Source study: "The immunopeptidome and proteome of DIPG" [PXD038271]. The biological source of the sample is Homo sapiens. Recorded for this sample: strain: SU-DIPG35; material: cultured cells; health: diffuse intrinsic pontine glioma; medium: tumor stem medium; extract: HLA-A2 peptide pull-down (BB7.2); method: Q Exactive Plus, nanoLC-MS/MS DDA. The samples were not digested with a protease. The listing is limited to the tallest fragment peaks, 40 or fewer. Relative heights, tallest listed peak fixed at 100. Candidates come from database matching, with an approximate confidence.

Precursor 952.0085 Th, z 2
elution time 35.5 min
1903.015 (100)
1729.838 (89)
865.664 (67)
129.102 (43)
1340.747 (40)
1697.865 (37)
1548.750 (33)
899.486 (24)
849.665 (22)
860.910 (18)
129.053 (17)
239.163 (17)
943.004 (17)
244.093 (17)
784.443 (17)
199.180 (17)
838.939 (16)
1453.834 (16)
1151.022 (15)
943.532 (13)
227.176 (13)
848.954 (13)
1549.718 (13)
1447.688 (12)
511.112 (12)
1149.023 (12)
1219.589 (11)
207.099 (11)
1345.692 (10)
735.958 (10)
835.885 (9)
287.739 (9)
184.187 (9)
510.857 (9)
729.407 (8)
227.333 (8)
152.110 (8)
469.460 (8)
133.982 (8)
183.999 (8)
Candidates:
1. LIKTVETRDGQVINETS	confident, 99%
Monoisotopic mass: 1902.0058 Da
Precursor error: -1.8 ppm
Explained intensity: 39%
Bond coverage: 9 of 16
Protein match: Vimentin (VIM, P08670)
Location: 443-459
Neutral mass: 1902.002 Da
Residues whose order the peaks leave open: V5-E6, T7-V12
What each peak is:
199.180: a2
207.099: y2
227.176: b2
784.443: b14(2+)
848.954: b15(2+)
899.486: b16(2+)
943.004: precursor-18(2+)
1219.589: y11
1340.747: b12
1447.688: y13
1453.834: b13
1548.750: y14
1903.015: precursor